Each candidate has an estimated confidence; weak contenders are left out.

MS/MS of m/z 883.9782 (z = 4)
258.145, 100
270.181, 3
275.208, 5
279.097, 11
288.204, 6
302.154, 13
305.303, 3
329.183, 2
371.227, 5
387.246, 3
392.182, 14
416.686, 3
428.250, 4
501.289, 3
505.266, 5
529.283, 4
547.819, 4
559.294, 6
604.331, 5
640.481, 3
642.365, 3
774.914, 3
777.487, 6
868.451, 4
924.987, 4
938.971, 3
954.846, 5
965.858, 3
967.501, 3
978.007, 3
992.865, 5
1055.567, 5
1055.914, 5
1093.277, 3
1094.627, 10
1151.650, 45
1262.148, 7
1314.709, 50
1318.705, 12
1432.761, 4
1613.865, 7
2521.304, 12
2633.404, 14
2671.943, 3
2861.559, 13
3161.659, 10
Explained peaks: 275.208 y2 +KK, 777.487 y6, 1094.627 y9 +PGY, 547.819 y9^2+, 1151.650 y10 +G, 1314.709 y11 +Y, 1613.865 y14 +GEI, 2521.304 y22, 2861.559 y26, 258.145 b3 +SAV, 371.227 b4 +I, 428.250 b5 +G, 559.294 b6 +M, 967.501 y17-NH3^2+, 270.181 int VIG, 302.154 int IGM
Suggested sequence: SAVIGMIGAVLGIERDHSLGEIYGPGYLELFKK - 90%
Modified residues: none; Formula: C162H258N40O46S; Explained intensity: 65%; Bonds covered: 12 of 32; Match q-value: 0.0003; Neutral mass: 3531.884 Da

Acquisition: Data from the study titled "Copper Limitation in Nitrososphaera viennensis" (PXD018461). The sample analysed here came from Nitrososphaera viennensis EN76. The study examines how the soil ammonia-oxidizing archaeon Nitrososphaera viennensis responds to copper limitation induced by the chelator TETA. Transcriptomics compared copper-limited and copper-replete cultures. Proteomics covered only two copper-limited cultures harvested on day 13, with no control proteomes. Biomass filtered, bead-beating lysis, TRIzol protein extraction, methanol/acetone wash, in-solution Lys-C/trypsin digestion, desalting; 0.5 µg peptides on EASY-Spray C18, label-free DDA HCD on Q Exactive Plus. Conditions of this sample: strain: EN76; material: cells; treatment: copper limitation (TETA chelator); time: 13 days; extract: TRIzol protein extract. The peptides come from proteins digested with trypsin. Analysis was carried out on Q Exactive Plus. Processing: isotope clusters collapsed and converted to charge 1; other peaks left as measured.